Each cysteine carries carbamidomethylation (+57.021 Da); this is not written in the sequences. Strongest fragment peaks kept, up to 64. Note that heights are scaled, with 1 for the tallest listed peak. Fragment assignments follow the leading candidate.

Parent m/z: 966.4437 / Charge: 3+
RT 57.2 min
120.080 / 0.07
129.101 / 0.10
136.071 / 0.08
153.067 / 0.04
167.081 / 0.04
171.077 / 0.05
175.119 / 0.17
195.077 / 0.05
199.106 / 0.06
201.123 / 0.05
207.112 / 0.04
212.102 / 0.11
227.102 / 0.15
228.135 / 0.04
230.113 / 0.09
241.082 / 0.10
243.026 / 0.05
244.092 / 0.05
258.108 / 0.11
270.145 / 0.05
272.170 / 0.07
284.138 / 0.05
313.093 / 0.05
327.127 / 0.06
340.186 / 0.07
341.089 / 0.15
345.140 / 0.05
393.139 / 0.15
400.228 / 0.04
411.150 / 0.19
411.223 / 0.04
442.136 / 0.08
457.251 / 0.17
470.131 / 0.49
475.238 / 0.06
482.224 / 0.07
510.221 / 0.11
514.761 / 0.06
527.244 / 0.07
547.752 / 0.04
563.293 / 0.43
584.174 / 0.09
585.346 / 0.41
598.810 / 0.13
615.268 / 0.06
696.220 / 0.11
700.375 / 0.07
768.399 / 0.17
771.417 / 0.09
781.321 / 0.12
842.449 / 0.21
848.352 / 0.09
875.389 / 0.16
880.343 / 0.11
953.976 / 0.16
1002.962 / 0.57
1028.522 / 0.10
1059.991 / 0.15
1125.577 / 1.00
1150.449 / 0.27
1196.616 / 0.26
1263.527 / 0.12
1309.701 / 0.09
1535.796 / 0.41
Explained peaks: {"175.119": "y1 +R", "400.228": "y3 +PQ", "457.251": "y4 +G", "585.346": "y5 +K", "700.375": "y6 +D", "842.449": "y8 +AA", "1028.522": "y9 +W", "1125.577": "y10 +P", "563.293": "y10^2+", "1196.616": "y11 +A", "598.810": "y11^2+", "1309.701": "y12 +L", "1535.796": "y14 +PE", "768.399": "y14^2+", "1002.962": "y17^2+ +PY[Phospho]E", "1059.991": "y18^2+ +N", "258.108": "b2 +QE", "345.140": "b3 +S", "241.082": "b2-17", "327.127": "b3-18", "527.244": "b5-18", "875.389": "b8-18", "230.113": "a2", "199.106": "int EP-28", "201.123": "int TV", "212.102": "int NP", "227.102": "int EP", "284.138": "int PW", "313.093": "int PY[Phospho]-28", "340.186": "int PEL", "341.089": "int PY[Phospho]", "411.223": "int PELA", "470.131": "int PY[Phospho]E", "584.174": "int NPY[Phospho]E", "120.080": "F immonium"}
Ranked matches:
  QESTVSFNPY[Phospho]EPELAPWAADKGPQR 0.99
Mods: phosphorylation on Y10
Formula: C126H186N33O44P
Mass error: +0.8 ppm
Precursor neutral mass: 2896.309 Da
Residues whose order the peaks leave open: Q1-E2, T4-F7, P9-E11, P12-E13, P23-Q24

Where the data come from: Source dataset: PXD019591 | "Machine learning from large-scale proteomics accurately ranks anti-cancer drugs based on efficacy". organism=Homo sapiens. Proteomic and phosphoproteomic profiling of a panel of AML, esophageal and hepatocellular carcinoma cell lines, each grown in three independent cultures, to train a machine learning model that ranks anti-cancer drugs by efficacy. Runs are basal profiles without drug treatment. Sample conditions: material: cancer cell line. Digested with trypsin. Spectra were acquired on Q Exactive Plus.